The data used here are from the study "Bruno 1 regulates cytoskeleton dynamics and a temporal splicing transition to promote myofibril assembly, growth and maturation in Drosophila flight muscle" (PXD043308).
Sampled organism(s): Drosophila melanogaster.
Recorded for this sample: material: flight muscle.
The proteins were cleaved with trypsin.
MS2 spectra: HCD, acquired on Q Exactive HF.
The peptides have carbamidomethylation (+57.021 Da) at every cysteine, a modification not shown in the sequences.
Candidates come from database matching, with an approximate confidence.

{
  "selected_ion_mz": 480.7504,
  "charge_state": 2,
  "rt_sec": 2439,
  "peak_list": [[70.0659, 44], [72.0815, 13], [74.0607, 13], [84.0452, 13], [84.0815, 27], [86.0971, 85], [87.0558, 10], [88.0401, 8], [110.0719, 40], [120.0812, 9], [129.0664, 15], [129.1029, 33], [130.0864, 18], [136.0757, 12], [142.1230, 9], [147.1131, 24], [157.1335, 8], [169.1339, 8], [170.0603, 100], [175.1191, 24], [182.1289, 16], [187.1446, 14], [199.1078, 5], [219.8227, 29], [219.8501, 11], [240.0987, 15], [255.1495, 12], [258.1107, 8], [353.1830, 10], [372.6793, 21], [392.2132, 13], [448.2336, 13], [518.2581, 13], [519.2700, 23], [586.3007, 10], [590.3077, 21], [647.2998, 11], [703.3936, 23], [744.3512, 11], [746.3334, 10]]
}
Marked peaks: 175.1191 is y1, 448.2336 is y3, 519.2700 is y4, 590.3077 is y5, 703.3936 is y6, 258.1107 is b2, 240.0987 is b2-H2O, 353.1830 is b3-H2O, 84.0452 is imm. E-H2O, 86.0971 is imm. L/I
Peptide: EQLAALCR
Confidence in the match: confident
Mods: only the fixed ones; Calculated mass: 959.4859 Da; Mass error: +0.4 ppm; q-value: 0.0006; Observed mass: 959.486 Da